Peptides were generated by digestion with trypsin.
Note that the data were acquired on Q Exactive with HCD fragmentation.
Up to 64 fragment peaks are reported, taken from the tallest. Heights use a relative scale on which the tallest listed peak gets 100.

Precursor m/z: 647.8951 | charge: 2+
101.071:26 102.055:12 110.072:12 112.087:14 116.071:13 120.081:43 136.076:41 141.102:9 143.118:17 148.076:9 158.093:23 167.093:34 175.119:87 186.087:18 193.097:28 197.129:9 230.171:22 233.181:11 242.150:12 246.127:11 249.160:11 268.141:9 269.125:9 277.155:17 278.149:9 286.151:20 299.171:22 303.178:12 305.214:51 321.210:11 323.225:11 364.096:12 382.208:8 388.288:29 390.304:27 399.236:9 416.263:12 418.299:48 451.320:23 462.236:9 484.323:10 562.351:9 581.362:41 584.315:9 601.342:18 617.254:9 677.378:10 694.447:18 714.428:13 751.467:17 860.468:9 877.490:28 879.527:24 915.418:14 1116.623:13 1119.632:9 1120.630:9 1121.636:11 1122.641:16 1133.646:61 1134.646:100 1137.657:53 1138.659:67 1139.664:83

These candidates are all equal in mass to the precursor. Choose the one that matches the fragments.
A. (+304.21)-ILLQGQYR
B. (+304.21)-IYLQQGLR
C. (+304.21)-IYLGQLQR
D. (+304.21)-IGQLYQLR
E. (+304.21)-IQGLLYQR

C. Matched ions (b and y): 3 for A, 7 for B, 11 for C, 5 for D and 4 for E.

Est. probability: 99%
Annotated peaks:
ion	m/z
Imm-Q	101.071
Imm-R-NH3	112.087
Imm-Y	136.076
y1-NH3	158.093
y1	175.119
y2-NH3	286.151
internal LGQ	299.171
y2	303.178
tag ion	305.214
a1	390.304
y3-NH3	399.236
y3	416.263
b1	418.299
internal YLGQ	462.236
b2	581.362
y5-NH3	584.315
y5	601.342
b3	694.447
y6	714.428
b4	751.467
y7-NH3	860.468
y7	877.490
b5	879.527